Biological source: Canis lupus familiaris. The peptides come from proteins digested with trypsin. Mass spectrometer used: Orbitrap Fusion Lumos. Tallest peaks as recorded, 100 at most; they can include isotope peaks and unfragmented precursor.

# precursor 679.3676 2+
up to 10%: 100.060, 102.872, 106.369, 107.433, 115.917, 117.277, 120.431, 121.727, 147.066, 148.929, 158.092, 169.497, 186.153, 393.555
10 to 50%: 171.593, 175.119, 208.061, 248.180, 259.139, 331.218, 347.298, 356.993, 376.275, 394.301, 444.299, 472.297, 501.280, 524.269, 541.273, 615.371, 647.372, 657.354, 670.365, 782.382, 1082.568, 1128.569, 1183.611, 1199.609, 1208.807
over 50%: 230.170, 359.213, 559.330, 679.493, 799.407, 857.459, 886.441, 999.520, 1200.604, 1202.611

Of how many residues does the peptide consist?
Residue count: 12.

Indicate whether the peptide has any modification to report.
Yes. Modification list: a TMT 6/10/11-plex tag on the N-terminus.

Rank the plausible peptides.
1. [TMT6plex]-ELSPGSGPGATR 99%

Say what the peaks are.
175.119,y1
501.280,y5
799.407,y9
886.441,y10
999.520,y11
359.213,b1
472.297,b2
559.330,b3
857.459,b7
1082.568,b10
1183.611,b11
158.092,y1-NH3
259.139,y2-NH3
541.273,y6-NH3
782.382,y9-NH3
331.218,a1
444.299,a2
670.365,parent-H2O(2+)
230.170,whole tag

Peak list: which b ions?
b1, b2, b3, b7, b10 and b11.

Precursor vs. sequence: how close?
Since the calculated m/z is 679.3673, the error works out to +0.5 ppm.